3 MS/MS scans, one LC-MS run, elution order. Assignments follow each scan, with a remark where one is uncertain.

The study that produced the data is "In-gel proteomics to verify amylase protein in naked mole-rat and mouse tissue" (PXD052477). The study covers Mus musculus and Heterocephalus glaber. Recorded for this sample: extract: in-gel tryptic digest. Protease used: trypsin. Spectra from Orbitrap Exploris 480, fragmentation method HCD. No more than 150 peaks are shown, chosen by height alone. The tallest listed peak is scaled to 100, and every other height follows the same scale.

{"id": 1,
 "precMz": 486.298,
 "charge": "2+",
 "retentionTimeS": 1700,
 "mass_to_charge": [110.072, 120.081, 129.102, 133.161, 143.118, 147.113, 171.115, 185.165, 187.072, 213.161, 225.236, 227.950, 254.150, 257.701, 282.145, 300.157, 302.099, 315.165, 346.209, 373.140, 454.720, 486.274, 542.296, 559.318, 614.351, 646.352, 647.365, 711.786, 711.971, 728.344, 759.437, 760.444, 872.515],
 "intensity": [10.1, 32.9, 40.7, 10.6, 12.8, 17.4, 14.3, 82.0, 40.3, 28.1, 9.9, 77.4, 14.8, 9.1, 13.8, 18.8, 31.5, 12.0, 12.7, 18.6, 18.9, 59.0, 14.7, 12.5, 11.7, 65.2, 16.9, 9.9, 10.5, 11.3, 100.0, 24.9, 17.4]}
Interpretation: VLLSNVQAK (very likely)
Modifications: none; Bonds covered: 6 of 8; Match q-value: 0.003
Fragment matches:
m/z 129.10: y1-H2O
m/z 147.11: y1
m/z 185.17: a2
m/z 213.16: b2
m/z 315.17: y6-NH3++
m/z 346.21: y3
m/z 542.30: y5-NH3
m/z 559.32: y5
m/z 646.35: y6
m/z 759.44: y7
m/z 760.44: y7 13C
m/z 872.52: y8

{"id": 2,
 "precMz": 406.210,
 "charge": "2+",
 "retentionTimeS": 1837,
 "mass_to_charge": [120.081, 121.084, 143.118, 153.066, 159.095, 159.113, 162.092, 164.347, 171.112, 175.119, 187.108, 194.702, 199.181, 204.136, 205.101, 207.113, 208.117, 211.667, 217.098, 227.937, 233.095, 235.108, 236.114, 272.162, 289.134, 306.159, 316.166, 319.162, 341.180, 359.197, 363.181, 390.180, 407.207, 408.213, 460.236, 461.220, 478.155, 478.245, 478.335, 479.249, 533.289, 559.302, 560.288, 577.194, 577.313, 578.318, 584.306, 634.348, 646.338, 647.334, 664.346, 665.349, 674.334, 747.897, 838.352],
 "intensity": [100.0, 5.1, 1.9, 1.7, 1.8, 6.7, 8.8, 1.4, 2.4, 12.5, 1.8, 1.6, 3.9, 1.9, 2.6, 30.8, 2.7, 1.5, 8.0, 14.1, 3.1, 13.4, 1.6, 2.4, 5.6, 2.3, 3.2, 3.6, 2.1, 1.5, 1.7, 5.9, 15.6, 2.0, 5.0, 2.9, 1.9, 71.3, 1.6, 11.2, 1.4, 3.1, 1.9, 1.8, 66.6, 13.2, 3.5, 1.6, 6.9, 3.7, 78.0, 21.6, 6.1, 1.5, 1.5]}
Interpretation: FSVATMR (very likely)
Modifications: none; Bonds covered: 5 of 6; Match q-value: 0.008
Fragment matches:
m/z 120.08: imm. F
m/z 121.08: imm. F 13C
m/z 143.12: VA-CO internal
m/z 159.11: SV-CO internal
m/z 171.11: VA internal
m/z 175.12: y1
m/z 187.11: SV internal
m/z 205.10: TM-CO internal
m/z 207.11: a2
m/z 208.12: a2 13C
m/z 217.10: b2-H2O
m/z 233.10: TM internal
m/z 235.11: b2
m/z 236.11: b2 13C
m/z 272.16: VAT internal
m/z 289.13: y2-NH3
m/z 306.16: y2
m/z 316.17: b3-H2O
m/z 390.18: y3-NH3
m/z 460.24: y4-H2O
m/z 461.22: y4-NH3
m/z 478.25: y4
m/z 479.25: y4 13C
m/z 559.30: y5-H2O
m/z 560.29: y5-NH3
m/z 577.31: y5
m/z 578.32: y5 13C
m/z 646.34: y6-H2O
m/z 664.35: y6
m/z 665.35: y6 13C

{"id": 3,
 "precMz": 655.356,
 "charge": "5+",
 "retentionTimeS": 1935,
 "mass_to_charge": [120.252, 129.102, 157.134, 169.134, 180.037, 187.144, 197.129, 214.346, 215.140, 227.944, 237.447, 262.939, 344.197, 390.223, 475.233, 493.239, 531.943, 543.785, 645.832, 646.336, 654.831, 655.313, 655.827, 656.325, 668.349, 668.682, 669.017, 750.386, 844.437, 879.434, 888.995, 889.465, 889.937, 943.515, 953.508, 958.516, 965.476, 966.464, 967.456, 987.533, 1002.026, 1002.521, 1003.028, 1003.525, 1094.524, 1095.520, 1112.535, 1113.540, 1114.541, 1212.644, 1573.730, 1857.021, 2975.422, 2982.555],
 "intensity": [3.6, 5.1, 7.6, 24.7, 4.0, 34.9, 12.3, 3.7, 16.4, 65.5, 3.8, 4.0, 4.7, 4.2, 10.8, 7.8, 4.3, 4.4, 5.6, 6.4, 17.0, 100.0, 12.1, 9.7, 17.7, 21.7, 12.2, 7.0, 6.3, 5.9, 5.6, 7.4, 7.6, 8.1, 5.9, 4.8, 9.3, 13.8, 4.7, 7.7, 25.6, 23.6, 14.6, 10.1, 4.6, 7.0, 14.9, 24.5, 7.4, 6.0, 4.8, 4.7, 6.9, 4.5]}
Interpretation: no reliable match